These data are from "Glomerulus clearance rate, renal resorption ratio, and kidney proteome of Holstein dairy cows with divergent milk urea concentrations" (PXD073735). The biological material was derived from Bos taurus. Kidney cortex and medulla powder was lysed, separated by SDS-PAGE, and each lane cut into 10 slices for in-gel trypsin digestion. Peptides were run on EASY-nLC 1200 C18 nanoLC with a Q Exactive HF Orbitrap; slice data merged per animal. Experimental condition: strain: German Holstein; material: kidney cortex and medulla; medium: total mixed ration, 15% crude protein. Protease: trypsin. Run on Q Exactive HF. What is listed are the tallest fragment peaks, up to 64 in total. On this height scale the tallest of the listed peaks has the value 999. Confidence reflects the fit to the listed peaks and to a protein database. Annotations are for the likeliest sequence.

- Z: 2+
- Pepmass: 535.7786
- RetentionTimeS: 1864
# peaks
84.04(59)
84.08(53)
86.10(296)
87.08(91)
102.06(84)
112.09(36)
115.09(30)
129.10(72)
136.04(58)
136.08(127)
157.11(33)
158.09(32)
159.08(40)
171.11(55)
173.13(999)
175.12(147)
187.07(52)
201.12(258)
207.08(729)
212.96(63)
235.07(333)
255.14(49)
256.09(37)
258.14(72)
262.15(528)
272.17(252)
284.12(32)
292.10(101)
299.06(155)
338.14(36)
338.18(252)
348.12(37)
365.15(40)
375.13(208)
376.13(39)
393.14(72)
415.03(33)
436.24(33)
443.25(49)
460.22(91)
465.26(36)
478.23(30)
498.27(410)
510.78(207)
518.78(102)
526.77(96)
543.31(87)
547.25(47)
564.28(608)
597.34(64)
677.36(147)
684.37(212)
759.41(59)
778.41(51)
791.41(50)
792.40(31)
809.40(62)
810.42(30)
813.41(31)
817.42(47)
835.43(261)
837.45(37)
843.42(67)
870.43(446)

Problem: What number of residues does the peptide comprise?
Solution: 10 residues in total.

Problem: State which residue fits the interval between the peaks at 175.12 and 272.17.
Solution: Subtraction gives 97.05, which matches the residue mass of proline (P) (97.05).

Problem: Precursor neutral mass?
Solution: First m/z − 1.00728, then × 2: 1069.543 Da.

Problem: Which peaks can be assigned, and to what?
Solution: {"y1 +R": 175.12, "y2 +P": 272.17, "y4 +PE": 498.27, "y5 +V": 597.34, "y6 +S": 684.37, "y7 +E": 813.41, "y8 +G": 870.43, "b2 +SI": 201.12, "b3 +G": 258.14, "y1-H2O": 157.11, "y1-NH3": 158.09, "y2-NH3": 255.14, "a2": 173.13, "precursor-H2O++": 526.77, "imm E-H2O": 84.04, "imm L/I": 86.10, "imm E": 102.06, "imm R-NH3": 112.09}

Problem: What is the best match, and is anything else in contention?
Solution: {"SIGESVPEPR": "99%"}